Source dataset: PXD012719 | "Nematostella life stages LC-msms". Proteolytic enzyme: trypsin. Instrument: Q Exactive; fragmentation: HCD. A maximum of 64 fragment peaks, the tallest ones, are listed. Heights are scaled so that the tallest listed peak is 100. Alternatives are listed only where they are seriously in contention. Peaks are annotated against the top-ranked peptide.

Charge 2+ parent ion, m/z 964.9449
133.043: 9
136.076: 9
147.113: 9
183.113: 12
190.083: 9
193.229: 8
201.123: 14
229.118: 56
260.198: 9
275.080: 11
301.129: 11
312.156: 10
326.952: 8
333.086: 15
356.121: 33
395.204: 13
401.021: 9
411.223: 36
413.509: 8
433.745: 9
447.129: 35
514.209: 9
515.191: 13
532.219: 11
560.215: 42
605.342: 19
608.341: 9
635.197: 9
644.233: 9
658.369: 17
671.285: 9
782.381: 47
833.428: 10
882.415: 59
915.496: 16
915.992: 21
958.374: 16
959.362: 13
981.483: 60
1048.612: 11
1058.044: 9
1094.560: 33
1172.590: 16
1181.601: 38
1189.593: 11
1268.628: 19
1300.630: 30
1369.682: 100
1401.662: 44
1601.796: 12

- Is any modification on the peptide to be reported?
  Yes, the peptide has carbamidomethylation on C3 and carbamidomethylation on C11.

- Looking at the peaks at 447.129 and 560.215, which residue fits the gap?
  The spacing of 113.086 matches leucine or isoleucine (L/I), whose residue mass is 113.084.

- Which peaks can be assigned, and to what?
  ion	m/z
y1 +K	147.113
y2 +I	260.198
y5 +NAY	608.341
y7 +C(+57.02)N	882.415
y8 +V	981.483
y9 +I	1094.560
y10 +S	1181.601
y11 +S	1268.628
y12 +T	1369.682
b3 +DGC(+57.02)	333.086
b4 +N	447.129
b5 +I	560.215
b6-NH3	644.233
a5	532.219
internal-SI-H2O	183.113
internal-SI	201.123
internal-C(+57.02)N	275.080
immonium C(cam)	133.043
immonium Y	136.076

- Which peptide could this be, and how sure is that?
  DGC(+57.02)NITSSIVC(+57.02)NNAYIK
Est. probability: 99%